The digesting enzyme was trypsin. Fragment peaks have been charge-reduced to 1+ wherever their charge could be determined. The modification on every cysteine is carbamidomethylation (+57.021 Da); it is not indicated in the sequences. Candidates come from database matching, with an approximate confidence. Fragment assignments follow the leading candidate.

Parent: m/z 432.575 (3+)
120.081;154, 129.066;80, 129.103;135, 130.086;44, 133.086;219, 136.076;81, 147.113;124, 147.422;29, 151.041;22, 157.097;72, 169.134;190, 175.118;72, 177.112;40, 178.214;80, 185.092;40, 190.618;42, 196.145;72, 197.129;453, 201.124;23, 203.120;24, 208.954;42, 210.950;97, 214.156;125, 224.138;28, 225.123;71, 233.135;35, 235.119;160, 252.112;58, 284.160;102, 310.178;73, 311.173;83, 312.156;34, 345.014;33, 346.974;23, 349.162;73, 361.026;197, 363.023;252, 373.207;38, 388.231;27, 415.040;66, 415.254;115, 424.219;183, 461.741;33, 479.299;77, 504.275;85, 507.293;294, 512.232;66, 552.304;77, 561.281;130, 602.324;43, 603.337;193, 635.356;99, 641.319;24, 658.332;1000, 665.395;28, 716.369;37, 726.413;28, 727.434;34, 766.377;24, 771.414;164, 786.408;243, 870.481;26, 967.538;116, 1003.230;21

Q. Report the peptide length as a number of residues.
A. Number of residues: 11.

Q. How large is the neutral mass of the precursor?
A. From (m/z − 1.00728) × 3 we get 1294.703 Da.

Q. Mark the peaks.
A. 147.113 -> y1; 310.178 -> y2; 424.219 -> y3; 561.281 -> y4; 658.332 -> y5; 771.414 -> y6; 870.481 -> y7; 967.538 -> y8; 129.103 -> y1-18; 130.086 -> y1-17; 224.138 -> b2-18; 225.123 -> b2-17; 311.173 -> b3-18; 312.156 -> b3-17; 507.293 -> b5-18; 214.156 -> a2; 284.160 -> internal SPV; 349.162 -> internal PHN; 136.076 -> imm(Y)

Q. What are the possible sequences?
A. QISPVIPHNYK
Estimated confidence: 99%

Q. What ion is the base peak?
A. That peak, m/z 658.332, is y5: the last 5 residues (PHNYK), charge 1+.